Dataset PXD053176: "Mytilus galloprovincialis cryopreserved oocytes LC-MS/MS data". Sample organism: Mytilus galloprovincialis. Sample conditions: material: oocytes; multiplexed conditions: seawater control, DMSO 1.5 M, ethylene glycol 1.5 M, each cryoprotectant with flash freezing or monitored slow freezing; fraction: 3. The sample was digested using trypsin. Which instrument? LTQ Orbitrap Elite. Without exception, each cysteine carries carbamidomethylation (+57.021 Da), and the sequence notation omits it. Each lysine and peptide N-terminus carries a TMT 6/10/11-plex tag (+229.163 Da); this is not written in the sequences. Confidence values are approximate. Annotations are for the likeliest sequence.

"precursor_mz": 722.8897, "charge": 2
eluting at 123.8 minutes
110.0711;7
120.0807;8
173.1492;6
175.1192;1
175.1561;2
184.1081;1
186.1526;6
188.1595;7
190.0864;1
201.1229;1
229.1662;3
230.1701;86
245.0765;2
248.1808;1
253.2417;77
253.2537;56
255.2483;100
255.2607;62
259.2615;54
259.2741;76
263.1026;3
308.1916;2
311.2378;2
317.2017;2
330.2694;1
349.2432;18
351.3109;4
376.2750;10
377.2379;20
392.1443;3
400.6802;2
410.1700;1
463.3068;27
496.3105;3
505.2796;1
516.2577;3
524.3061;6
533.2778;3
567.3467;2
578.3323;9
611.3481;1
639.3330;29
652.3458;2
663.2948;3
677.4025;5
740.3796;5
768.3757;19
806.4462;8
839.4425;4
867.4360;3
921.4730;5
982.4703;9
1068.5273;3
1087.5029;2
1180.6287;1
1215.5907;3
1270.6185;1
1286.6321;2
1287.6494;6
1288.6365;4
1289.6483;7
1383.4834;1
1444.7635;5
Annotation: y1 +K 376.2750, y2 +S 463.3068, y3 +D 578.3323, y4 +V 677.4025, y5 +E 806.4462, y6 +D 921.4730, b1 +F 377.2379, b2 +F 524.3061, b3 +D 639.3330, b4 +E 768.3757, b5 +V 867.4360, b6 +D 982.4703, a1 349.2432, a2 496.3105, a4 740.3796, prec 1444.7635, int FDE 392.1443, imm F 120.0807, whole tag 230.1701
Proposed peptides:
#1 FFDEVDSK - 99%
Modified residues: only the fixed ones; Formula: C61[13C]8H103N11[15N]2O20; Precursor error: -0.2 ppm; Matched intensity: 34%; Bonds covered: 7 of 7; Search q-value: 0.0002; From protein: Acyl-CoA dehydrogenase family member 9 (MGAL_10B005387, A0A8B6GUY1); Residues: 106-113; Taxon: Mytilus galloprovincialis; Order not fixed by the main ion series: none